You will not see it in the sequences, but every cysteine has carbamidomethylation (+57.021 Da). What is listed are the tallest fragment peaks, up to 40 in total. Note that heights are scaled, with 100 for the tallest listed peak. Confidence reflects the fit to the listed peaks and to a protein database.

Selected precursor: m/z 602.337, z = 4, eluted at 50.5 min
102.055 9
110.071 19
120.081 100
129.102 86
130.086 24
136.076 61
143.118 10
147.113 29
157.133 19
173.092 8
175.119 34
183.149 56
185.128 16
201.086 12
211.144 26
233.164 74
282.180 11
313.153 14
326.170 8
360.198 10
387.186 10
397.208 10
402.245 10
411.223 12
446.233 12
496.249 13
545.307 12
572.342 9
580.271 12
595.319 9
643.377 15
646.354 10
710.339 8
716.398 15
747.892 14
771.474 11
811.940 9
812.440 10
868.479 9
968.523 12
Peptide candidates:
  FIPLAELKSYHQAHKATGGPLK - fairly confident, 90%
Modifications: none | Chemical formula: C112H176N30O29 | Share of listed intensity explained: 80% | Protein match: Thymocyte nuclear protein 1 (THYN1, Q9P016) | Taxon: Homo sapiens | Measured neutral mass: 2405.319 Da
Labelled peaks: 102.055 (E immonium) | 110.071 (H immonium) | 120.081 (F immonium) | 129.102 (y1-H2O) | 130.086 (y1-NH3) | 136.076 (Y immonium) | 147.113 (y1) | 157.133 (internal-LA-CO) | 173.092 (internal-AT) | 183.149 (internal-IP-CO) | 185.128 (internal-LA) | 201.086 (internal-AE) | 211.144 (internal-IP) | 233.164 (a2) | 282.180 (internal-PLA) | 313.153 (internal-TGGP) | 411.223 (internal-PLAE) | 545.307 (y11-H2O²⁺) | 572.342 (y6) | 643.377 (y7) | 747.892 (y14²⁺) | 771.474 (y8) | 811.940 (y15²⁺) | 812.440 (y15²⁺ iso1) | 868.479 (y16²⁺) | 968.523 (b17²⁺)

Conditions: The sample analysed here came from Homo sapiens. Recorded for this sample: material: peripheral blood mononuclear cells; treatment: inflammatory stimulation; extract: nuclear proteins; method: Q Exactive LC-MS/MS. The peptides result from digestion with trypsin. The data were collected using HCD fragmentation.